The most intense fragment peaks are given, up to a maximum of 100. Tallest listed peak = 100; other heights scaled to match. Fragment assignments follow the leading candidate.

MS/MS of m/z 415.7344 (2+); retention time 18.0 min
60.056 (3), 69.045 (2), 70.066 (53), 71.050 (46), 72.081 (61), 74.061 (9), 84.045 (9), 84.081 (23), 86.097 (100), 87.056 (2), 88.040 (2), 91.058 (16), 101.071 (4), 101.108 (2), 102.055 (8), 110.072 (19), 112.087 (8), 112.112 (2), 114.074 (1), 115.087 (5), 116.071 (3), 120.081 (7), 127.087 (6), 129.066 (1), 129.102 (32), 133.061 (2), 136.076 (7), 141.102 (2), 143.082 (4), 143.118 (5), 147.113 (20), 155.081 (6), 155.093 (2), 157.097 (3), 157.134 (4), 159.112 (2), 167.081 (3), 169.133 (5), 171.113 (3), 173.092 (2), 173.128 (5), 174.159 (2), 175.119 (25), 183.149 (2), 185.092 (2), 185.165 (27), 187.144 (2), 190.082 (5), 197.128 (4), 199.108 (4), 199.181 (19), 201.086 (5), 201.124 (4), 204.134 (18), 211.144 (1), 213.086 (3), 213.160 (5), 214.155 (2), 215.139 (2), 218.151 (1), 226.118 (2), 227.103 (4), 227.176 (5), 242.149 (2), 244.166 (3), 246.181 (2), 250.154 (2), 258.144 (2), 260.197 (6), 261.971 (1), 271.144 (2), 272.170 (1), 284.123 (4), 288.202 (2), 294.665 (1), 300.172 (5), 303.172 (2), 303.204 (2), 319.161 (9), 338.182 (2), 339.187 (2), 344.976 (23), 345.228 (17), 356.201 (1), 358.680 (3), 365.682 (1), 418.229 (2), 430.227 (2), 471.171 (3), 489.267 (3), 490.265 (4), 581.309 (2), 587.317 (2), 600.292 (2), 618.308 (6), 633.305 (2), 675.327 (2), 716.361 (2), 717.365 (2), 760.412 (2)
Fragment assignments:
ion	m/z
y1	147.11
y2	204.13
y3	319.16
y4	418.23
y5	489.27
y6	618.31
b2	213.16
y1-H2O	129.10
y6-H2O	600.29
a2	185.17
imm V	72.08
imm E-H2O	84.05
imm K-NH3	84.08
imm L/I	86.10
imm D	88.04
imm K	101.11
imm E	102.06
Peptide call: IVEAVDGK
Estimated probability: 50%
Other candidates: LVEAVDGK (50%)
The sequence fits with Ile and with Leu.
Measured neutral mass: 829.454 Da

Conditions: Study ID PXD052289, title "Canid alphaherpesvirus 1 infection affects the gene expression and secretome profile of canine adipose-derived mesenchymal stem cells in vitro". The origin of the sample is Canis lupus familiaris. Sample conditions: material: secretome (conditioned medium) of adipose-derived mesenchymal stem cells; medium: DMEM low glucose. Peptides were generated by digestion with trypsin. Mass spectrometer used: Q Exactive Plus.